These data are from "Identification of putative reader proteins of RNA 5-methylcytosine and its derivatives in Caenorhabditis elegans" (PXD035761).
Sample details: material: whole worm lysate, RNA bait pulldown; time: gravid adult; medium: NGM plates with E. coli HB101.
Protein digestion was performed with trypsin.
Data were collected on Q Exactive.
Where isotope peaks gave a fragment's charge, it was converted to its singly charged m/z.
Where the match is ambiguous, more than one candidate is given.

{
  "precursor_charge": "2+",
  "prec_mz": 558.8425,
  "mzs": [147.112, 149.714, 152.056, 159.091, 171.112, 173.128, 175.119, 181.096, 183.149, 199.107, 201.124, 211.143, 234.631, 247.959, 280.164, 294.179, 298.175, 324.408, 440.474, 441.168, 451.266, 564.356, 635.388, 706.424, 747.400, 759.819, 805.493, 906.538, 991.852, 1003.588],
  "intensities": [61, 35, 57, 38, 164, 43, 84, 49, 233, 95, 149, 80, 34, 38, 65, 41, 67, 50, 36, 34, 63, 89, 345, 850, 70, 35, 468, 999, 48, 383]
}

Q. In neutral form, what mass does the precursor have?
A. Neutral mass: 1115.670 Da; formula: (m/z − 1.00728) × 2.

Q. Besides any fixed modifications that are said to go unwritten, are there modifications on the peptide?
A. No modification to report.

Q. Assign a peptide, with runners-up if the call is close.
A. LPTVAAIIYR (99%)

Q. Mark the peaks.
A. VA internal at 171.112 | TV-CO internal at 173.128 | y1 at 175.119 | PT-H2O internal at 181.096 | a2 at 183.149 | PT internal at 199.107 | TV internal at 201.124 | b2 at 211.143 | PTV-H2O internal at 280.164 | b3-H2O at 294.179 | PTV internal at 298.175 | y3 at 451.266 | y4 at 564.356 | y5 at 635.388 | y6 at 706.424 | y7 at 805.493 | y8 at 906.538 | y9 at 1003.588

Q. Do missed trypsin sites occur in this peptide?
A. No.

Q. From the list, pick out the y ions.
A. y1, y3, y4, y5, y6, y7, y8 and y9.

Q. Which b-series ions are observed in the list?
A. b2.